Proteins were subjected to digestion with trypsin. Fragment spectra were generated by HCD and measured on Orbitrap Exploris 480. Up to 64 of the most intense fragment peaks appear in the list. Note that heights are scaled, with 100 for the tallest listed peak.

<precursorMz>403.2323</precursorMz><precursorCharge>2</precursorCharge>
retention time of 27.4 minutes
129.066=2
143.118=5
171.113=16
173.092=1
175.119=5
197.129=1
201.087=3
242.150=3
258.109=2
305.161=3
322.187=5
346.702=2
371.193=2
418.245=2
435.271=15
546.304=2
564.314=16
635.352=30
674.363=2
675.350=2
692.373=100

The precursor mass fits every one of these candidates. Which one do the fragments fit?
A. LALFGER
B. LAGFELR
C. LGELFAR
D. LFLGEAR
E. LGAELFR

E. Series b and y, matched ions: 2 for A, 4 for B, 4 for C, 2 for D and 9 for E.

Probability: 0.99
Peak assignments: 129.066 GA internal; 143.118 a2; 171.113 b2; 173.092 AE-CO internal; 175.119 y1; 201.087 AE internal; 242.150 b3; 258.109 GAE internal; 305.161 y2-NH3; 322.187 y2; 371.193 b4; 418.245 y3-NH3; 435.271 y3; 546.304 y4-H2O; 564.314 y4; 635.352 y5; 674.363 y6-H2O; 675.350 y6-NH3; 692.373 y6